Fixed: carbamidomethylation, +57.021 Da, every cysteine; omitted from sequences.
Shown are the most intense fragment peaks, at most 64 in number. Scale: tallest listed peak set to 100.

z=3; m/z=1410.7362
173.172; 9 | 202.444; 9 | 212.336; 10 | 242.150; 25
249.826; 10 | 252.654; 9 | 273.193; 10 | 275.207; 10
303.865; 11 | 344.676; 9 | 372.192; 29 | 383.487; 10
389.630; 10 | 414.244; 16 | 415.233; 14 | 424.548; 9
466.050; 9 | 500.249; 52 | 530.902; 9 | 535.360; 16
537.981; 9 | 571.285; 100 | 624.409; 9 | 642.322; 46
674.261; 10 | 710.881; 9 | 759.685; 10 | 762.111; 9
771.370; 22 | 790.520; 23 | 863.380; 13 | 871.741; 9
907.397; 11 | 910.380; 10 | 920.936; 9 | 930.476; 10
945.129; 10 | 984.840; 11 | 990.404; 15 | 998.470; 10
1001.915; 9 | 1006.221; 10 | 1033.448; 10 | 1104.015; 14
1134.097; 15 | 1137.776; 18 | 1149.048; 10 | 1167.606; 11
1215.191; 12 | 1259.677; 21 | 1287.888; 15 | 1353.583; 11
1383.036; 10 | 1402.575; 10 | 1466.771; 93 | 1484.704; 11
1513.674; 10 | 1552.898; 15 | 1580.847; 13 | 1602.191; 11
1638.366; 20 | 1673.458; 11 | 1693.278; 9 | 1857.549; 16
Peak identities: y2 +KK at 275.207, y4 +LF at 535.360, y7 +GVV at 790.520, y13 at 1552.898, y22++ at 1259.677, y26++ at 1466.771, y28++ +DI at 1580.847, y29++ +D at 1638.366, b3 +[Gln->pyro-Glu]-QFL at 372.192, b4 +Q at 500.249, b5 +A at 571.285, b6 +A at 642.322, b7 +E at 771.370, LQ internal at 242.150, IPFG internal at 415.233
Matches:
* [Gln->pyro-Glu]-QFLQAAEAIDDIPFGITSNSDVFSKYQLDKDGVVLFKK - 90%
Modifications: cyclisation to pyroglutamate on the N-terminus
Molecular formula: C195H297N45O60
Calculated monoisotopic mass: 4229.1572 Da
From protein: Protein disulfide-isomerase (P4HB, P07237)
Residues: 171-208
Organism: Homo sapiens
Neutral mass: 4229.187 Da
Order taken from the database: Q1-L3, A8-I9, D11-I12, P13-I16, T17-K25, Y26-D31, G32-V34, L35-F36

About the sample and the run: Species of origin: Homo sapiens. Recorded for this sample: clinical group: histologically normal; time: fetal; material: liver; extract: basic reversed-phase peptide fractionation; method: basic reversed-phase fractionation, LTQ Orbitrap Elite; fraction: 02. Digestion: trypsin. The peptide ions were fragmented by HCD.